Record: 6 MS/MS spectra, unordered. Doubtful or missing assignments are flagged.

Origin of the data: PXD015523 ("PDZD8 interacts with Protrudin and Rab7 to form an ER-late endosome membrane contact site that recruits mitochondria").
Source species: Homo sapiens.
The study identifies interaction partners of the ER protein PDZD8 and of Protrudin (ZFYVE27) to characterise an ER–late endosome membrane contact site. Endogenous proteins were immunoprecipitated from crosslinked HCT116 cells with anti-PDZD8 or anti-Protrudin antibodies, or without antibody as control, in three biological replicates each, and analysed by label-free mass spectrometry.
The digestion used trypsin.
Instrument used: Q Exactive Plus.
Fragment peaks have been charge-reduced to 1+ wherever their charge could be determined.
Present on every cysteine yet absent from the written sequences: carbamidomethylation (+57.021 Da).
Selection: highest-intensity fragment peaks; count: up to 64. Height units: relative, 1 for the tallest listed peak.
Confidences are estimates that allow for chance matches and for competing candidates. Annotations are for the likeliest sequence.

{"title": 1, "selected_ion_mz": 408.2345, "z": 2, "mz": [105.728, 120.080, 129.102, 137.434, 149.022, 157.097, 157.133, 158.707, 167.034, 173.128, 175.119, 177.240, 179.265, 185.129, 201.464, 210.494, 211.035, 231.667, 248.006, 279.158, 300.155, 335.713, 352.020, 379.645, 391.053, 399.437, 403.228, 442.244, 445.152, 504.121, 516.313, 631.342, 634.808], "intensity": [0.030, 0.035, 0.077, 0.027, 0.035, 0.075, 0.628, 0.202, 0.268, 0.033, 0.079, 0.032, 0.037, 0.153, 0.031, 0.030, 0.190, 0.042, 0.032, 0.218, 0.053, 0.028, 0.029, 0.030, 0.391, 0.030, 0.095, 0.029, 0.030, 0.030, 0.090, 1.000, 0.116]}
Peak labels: -
Peptide call: no peptide assigned

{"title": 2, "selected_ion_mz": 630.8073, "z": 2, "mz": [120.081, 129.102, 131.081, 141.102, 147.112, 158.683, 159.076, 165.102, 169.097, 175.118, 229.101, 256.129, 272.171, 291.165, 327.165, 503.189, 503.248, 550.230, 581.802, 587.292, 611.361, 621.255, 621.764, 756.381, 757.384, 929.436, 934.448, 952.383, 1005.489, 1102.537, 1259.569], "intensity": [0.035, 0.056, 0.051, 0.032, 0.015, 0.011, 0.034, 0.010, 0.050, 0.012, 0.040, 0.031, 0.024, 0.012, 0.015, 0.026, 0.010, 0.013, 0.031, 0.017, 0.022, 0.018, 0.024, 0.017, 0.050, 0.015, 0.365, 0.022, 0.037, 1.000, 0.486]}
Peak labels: -
Peptide call: none found

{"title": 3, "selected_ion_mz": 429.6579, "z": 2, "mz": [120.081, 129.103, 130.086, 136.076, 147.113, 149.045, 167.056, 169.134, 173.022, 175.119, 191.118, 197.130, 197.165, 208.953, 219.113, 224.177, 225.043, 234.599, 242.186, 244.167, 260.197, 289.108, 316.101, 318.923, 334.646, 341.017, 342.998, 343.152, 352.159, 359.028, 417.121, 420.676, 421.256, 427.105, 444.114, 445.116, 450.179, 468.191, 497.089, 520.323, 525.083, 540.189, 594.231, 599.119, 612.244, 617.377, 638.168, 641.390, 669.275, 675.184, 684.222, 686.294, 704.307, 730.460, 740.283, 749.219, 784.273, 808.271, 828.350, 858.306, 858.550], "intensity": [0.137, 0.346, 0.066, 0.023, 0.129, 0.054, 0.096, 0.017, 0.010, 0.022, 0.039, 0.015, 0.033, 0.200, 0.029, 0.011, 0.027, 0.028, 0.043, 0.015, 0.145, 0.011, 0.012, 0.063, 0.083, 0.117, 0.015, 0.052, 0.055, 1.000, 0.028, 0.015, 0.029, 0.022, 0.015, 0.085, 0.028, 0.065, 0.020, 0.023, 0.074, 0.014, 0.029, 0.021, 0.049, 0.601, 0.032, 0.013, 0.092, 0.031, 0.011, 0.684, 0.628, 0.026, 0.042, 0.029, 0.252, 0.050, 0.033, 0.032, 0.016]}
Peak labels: -
Peptide call: not identified

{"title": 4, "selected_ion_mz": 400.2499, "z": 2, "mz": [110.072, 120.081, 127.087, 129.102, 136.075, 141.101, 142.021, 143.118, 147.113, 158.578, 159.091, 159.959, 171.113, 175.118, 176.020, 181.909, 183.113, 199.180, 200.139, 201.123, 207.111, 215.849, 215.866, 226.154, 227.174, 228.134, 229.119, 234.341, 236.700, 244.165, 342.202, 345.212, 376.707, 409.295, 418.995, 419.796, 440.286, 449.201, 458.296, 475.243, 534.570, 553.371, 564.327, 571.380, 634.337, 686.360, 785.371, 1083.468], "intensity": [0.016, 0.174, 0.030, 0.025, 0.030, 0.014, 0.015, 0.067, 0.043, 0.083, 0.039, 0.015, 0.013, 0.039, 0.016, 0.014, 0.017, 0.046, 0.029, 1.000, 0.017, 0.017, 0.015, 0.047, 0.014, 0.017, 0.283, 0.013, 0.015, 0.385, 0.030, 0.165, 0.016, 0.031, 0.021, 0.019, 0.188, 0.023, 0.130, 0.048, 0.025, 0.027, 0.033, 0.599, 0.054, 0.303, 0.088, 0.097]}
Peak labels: 129.102 (y1-H2O), 147.113 (y1), 199.180 (int. LL-CO), 201.123 (a2), 226.154 (y2-H2O), 227.174 (int. LL), 229.119 (b2), 244.165 (y2), 342.202 (b3), 345.212 (y3), 440.286 (y4-H2O), 458.296 (y4), 553.371 (y5-H2O), 571.380 (y5)
Peptide call: DLLLTPK
Posterior probability: 75%
Runners-up: another sequence or form (confidence 25%)

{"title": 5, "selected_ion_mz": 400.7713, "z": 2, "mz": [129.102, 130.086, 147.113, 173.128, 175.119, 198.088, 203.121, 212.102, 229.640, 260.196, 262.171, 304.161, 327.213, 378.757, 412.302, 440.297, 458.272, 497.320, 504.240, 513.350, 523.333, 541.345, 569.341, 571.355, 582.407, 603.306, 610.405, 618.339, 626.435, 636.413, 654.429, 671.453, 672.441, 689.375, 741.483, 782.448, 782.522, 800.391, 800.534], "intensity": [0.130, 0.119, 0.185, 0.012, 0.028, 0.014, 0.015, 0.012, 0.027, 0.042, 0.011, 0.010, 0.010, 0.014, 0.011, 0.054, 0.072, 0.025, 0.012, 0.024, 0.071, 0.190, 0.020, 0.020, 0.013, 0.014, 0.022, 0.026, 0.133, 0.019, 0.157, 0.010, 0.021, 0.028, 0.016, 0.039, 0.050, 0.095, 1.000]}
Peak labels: 129.102 (y1-H2O), 130.086 (y1-NH3), 147.113 (y1), 260.196 (y2), 262.171 (b5-H2O²⁺), 327.213 (b3), 412.302 (a4), 440.297 (b4), 513.350 (a5), 523.333 (b5-H2O), 541.345 (b5), 626.435 (a6), 636.413 (b6-H2O), 654.429 (b6), 800.534 (prec)
Peptide call: RGILTLK
Posterior probability: 60%
Runners-up: another sequence or form (confidence 40%)

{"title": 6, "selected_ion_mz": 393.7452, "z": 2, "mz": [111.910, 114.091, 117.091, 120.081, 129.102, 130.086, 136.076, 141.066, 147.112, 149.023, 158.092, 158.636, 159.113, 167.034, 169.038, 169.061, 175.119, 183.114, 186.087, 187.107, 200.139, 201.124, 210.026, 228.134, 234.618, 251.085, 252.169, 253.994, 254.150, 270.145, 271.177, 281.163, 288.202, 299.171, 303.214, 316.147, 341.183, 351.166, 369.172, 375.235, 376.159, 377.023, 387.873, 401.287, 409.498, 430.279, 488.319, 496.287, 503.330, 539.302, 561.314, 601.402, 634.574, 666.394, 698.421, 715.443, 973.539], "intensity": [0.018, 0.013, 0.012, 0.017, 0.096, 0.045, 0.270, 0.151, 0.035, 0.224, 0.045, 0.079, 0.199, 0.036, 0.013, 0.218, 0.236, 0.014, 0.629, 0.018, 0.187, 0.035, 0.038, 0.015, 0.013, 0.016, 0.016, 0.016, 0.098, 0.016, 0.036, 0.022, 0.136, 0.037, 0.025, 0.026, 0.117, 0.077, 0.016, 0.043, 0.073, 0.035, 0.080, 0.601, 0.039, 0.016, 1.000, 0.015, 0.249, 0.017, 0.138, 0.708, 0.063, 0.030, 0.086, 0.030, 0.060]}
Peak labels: 158.092 (a2), 169.061 (b2-NH3), 175.119 (y1), 183.114 (int. LS-H2O), 186.087 (b2), 200.139 (int. NL-CO), 201.124 (int. LS), 228.134 (int. NL), 271.177 (a3), 281.163 (b3-H2O), 288.202 (y2), 299.171 (b3), 401.287 (y3), 488.319 (y4), 601.402 (y5), 698.421 (y6-NH3), 715.443 (y6)
Peptide call: ANLSLLR
Posterior probability: 95%
Mods: none; Chemical formula: C34H63N11O10; Calculated mass: 785.4759 Da; Precursor mass error: -0.1 ppm